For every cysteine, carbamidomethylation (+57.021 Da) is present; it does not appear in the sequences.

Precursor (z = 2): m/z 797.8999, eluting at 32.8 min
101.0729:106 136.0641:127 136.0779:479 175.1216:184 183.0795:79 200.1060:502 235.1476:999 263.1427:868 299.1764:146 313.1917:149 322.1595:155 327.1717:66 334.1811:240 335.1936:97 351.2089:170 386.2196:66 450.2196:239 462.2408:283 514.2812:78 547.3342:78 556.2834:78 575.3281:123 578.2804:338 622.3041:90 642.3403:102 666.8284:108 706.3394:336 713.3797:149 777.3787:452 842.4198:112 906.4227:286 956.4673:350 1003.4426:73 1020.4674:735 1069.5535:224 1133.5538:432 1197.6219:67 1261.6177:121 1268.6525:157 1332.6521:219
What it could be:
#1 YVAQLNEAQQQM(ox)R	99%
Formula: C66H107N21O23S
Calculated monoisotopic mass: 1593.7569 Da
Bonds covered: 11 of 12
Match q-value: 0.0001
Measured neutral mass: 1593.785 Da
Order not shown by the fragments: Y1-V2
Fragment matches: [(175.1216, "y1+ +R"), (322.1595, "y2+ +M(ox)"), (450.2196, "y3+ +Q"), (578.2804, "y4+ +Q"), (706.3394, "y5+ +Q"), (777.3787, "y6+ +A"), (906.4227, "y7+ +E"), (1020.4674, "y8+ +N"), (1133.5538, "y9+ +L"), (1261.6177, "y10+ +Q"), (1332.6521, "y11+ +A"), (666.8284, "y11++"), (263.1427, "b2+ +YV"), (334.1811, "b3+ +A"), (462.2408, "b4+ +Q"), (575.3281, "b5+ +L"), (386.2196, "y3-CH4SO+"), (514.2812, "y4-CH4SO+"), (642.3403, "y5-CH4SO+"), (713.3797, "y6-CH4SO+"), (842.4198, "y7-CH4SO+"), (956.4673, "y8-CH4SO+"), (1003.4426, "y8-NH3+"), (1069.5535, "y9-CH4SO+"), (1197.6219, "y10-CH4SO+"), (622.3041, "y10-H2O++"), (1268.6525, "y11-CH4SO+"), (235.1476, "a2+"), (547.3342, "a5+"), (200.1060, "internal-AQ"), (299.1764, "internal-VAQ"), (313.1917, "internal-AQL"), (101.0729, "immonium Q"), (136.0779, "immonium Y")]

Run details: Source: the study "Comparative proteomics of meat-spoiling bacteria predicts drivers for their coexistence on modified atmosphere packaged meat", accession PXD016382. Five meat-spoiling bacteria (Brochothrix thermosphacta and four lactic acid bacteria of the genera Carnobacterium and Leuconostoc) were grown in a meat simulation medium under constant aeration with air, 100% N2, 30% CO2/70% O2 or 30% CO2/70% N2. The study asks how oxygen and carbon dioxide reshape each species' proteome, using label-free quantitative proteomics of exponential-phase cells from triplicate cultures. Recorded for this sample: material: bacterial cells; medium: meat simulation medium; time: exponential growth phase. The digesting enzyme was trypsin. Spectra from Q Exactive HF-X, fragmentation method HCD.